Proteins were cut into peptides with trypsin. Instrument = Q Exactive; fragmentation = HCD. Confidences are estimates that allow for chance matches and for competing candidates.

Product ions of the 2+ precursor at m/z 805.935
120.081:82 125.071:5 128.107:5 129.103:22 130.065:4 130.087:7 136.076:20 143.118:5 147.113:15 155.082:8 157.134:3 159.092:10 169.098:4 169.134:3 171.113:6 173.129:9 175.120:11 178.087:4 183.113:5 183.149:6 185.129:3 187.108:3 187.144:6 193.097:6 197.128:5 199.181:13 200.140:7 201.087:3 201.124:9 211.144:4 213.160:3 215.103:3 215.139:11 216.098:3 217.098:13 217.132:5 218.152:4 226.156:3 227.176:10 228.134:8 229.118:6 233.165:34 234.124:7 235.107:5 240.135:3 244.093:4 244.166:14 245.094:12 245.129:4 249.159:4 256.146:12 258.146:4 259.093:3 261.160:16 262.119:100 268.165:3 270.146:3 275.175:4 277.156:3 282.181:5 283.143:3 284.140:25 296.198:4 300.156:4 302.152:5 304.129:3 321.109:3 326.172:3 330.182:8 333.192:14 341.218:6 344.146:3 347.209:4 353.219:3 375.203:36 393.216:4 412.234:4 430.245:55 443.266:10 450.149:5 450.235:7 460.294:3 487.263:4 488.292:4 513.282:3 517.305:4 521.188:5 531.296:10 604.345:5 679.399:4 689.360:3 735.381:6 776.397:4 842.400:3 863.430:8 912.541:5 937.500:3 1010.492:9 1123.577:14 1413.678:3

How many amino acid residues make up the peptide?
The peptide is 14 residues long.

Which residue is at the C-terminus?
Residue: lysine (K).

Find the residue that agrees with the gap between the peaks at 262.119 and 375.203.
The gap is 113.084, which matches leucine or isoleucine (L/I), residue mass 113.084.

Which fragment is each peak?
y1 +K: 147.113
y2 +W: 333.192
y3 +P: 430.245
y4 +T: 531.296
y6 +SA: 689.360
y7 +S: 776.397
y8 +S: 863.430
y9 +F: 1010.492
y10 +L: 1123.577
b2 +FN: 262.119
b3 +L: 375.203
b4 +I: 488.292
y1-H2O: 129.103
y1-NH3: 130.087
y3-H2O: 412.234
y4-H2O: 513.282
b2-NH3: 245.094
a2: 234.124
a3: 347.209
a4: 460.294
int(LI-CO): 199.181
int(NL-CO): 200.140
int(FS-H2O): 217.098
int(LI): 227.176
int(NL): 228.134
int(LF-CO): 233.165
int(FS): 235.107
int(PW-CO): 256.146
int(LF): 261.160
int(ATP): 270.146
int(PW): 284.140
int(NLI): 341.218
imm F: 120.081
imm W: 159.092

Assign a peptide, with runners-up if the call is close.
FNLILFSSSATPWK
Posterior probability: 99%

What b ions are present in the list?
b2, b3 and b4.

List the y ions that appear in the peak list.
y1, y2, y3, y4, y6, y7, y8, y9 and y10.

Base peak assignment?
The peak at m/z 262.119 comes from b2, that is, the first 2 residues (FN), charge 1+.